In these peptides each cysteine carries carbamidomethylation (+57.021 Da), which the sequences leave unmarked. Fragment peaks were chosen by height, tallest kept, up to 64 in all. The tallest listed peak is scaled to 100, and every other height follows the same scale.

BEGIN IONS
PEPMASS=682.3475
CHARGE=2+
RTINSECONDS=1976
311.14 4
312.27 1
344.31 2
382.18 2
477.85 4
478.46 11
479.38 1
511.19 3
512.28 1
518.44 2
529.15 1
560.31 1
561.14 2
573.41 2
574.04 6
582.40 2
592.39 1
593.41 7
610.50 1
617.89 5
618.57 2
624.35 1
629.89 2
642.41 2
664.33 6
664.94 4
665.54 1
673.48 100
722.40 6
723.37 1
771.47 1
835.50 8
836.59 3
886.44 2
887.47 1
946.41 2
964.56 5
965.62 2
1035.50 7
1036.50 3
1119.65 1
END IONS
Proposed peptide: EAQAELEDYR(+6)K(+6)
ID confidence: secure, 99%
Other possibilities: none
PTMs: a heavy SILAC label on R10 and a heavy SILAC label on K11
Matched intensity: 80%
Cleavages seen: 8 of 10
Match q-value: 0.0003
Species: Mus musculus
Precursor neutral mass: 1362.680 Da
Order not fixed by the main ion series: Y9-K11
Assigned peaks: 673.48 is prec-H2O++, 478.46 is y_3, 835.50 is y_6, 593.41 is y_4, 1035.50 is y_8, 722.40 is y_5, 964.56 is y_7, 617.89 is y_10++, 311.14 is b_3-H2O, 511.19 is b_5-H2O, 836.59 is y_6 M+1, 1036.50 is y_8 M+1, 582.40 is y_9++, 886.44 is b_8, 573.41 is y_9-H2O++, 965.62 is y_7 M+1, 624.35 is b_6-H2O, 479.38 is y_3 M+1, 887.47 is b_8 M+1, 723.37 is y_5 M+1

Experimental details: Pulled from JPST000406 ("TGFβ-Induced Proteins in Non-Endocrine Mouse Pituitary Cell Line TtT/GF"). The sample was obtained from Mus musculus. Proteins were cut into peptides with trypsin. Mass spectrometer: LTQ Orbitrap. The fragment scans are low resolution (about ±0.5 m/z).